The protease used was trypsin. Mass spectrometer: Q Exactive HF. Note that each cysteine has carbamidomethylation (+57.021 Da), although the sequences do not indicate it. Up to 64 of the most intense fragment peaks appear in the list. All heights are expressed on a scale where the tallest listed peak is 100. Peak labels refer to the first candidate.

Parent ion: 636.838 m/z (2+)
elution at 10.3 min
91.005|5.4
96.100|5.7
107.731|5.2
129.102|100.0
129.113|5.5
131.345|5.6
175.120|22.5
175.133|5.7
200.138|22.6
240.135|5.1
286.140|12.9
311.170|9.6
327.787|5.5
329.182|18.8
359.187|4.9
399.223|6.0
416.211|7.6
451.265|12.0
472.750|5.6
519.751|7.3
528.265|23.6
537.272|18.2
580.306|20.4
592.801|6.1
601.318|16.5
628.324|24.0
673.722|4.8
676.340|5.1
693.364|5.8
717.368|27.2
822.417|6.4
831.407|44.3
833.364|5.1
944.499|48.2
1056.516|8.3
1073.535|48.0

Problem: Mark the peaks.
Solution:
ion	m/z
y1 +R	175.120
y3 +LY	451.265
y4 +E	580.306
y5 +H	717.368
y5++	359.187
y6 +N	831.407
y6++	416.211
y7 +L	944.499
y7++	472.750
y8 +E	1073.535
y8++	537.272
y9++ +K	601.318
b2 +AK	200.138
b3 +E	329.182
b6 +LNH	693.364
b7 +E	822.417
y8-NH3	1056.516
y8-H2O++	528.265
y9-NH3++	592.801
b3-H2O	311.170
b6-NH3	676.340
precursor-NH3++	628.324
imm. R	129.113

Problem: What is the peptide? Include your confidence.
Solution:
1. AKELNHELYR [99%]

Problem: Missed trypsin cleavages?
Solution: Uncut after K2; total 1.

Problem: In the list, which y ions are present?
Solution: y1, y3, y4, y5, y6, y7, y8 and y9.

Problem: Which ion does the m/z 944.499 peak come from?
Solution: The peak at m/z 944.499 is the ion y7, which here means the last 7 residues (LNHELYR), charge 1+.

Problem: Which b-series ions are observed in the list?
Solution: b2, b3, b6 and b7.